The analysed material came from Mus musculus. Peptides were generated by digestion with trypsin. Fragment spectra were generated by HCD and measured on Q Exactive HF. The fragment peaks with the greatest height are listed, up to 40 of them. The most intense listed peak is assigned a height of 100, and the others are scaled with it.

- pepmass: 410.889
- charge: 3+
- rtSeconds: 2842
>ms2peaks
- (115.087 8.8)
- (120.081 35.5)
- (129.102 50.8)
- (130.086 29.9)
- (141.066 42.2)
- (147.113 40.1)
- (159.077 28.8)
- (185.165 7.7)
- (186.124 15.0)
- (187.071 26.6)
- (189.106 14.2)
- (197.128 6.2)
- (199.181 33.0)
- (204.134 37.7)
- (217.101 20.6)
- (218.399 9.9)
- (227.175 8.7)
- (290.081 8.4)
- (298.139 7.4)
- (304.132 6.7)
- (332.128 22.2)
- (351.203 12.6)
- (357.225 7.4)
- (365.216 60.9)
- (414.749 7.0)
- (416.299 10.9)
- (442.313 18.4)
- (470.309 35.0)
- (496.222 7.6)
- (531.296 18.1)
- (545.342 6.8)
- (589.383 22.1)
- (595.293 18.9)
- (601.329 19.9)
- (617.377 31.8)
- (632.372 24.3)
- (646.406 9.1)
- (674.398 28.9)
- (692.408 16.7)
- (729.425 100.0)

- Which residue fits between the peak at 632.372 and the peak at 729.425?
  Peak-to-peak difference 97.053; matches proline (P), residue mass 97.053.

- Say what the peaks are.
  147.113 y(1) +K, 416.299 y(3) +IR, 545.342 y(4) +E, 632.372 y(5) +S, 729.425 y(6) +P, 365.216 y(6)++, 414.749 y(7)++ +V, 187.071 b(2) +AD, 290.081 b(3) +C, 129.102 y(1)-H2O, 130.086 y(1)-NH3, 159.077 a(2), 332.128 int(DCL)

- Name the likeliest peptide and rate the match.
  ADCLVPSEIRK
ID confidence: confident, 99%
Other possibilities: nothing close

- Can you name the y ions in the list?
  y1, y3, y4, y5, y6 and y7.

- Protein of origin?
  Septin-5 (Septin5, Q9Z2Q6), residues 191 to 201 (other genes whose proteins hold it: 1).